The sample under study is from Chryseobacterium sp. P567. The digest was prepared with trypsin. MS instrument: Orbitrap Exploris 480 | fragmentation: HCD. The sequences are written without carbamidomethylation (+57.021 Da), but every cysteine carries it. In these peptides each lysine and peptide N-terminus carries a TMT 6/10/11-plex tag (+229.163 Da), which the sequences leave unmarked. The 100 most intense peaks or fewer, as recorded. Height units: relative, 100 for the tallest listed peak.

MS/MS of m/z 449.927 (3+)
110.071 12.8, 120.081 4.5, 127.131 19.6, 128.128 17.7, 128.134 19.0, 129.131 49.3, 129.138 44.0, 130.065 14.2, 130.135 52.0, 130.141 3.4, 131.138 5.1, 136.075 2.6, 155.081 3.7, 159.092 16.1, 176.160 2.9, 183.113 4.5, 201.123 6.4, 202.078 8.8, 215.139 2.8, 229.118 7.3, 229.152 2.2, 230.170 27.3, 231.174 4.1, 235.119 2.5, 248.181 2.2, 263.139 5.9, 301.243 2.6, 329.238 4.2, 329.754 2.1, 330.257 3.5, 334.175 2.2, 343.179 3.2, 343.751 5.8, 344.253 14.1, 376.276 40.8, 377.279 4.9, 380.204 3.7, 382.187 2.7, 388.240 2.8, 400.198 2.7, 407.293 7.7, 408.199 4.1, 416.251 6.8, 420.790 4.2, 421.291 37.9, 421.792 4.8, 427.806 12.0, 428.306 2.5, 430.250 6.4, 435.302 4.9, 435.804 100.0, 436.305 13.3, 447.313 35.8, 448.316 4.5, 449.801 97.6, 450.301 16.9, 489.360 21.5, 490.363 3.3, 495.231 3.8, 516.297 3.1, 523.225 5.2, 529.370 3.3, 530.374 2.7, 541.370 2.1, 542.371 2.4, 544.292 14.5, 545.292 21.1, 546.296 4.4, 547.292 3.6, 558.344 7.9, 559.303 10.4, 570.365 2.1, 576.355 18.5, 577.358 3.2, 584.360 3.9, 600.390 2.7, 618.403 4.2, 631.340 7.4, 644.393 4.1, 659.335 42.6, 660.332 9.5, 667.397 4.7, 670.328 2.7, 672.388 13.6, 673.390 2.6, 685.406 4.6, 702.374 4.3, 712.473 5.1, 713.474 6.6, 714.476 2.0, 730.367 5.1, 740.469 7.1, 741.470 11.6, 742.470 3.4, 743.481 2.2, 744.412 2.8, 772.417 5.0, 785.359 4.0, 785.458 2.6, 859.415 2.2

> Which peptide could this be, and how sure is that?
AENWELK (confidence 95%)

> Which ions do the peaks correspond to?
127.131 reporter ion; 128.128 reporter ion; 128.134 reporter ion; 129.131 reporter ion; 129.138 reporter ion; 130.135 reporter ion; 130.141 reporter ion; 131.138 reporter ion; 159.092 Imm-W; 230.170 intact tag; 231.174 intact tag M+1; 376.276 y1; 377.279 y1 M+1; 430.250 b2; 489.360 y2; 490.363 y2 M+1; 516.297 a3; 544.292 b3; 600.390 y3-H2O; 618.403 y3; 702.374 a4; 730.367 b4; 859.415 b5

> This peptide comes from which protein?
TetR/AcrR family transcriptional regulator (EU348_20005, A0A411DSJ3, Chryseobacterium indologenes), residues 138 to 144.

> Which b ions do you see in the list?
b2, b3, b4 and b5.

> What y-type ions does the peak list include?
y1, y2 and y3.

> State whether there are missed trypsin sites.
None.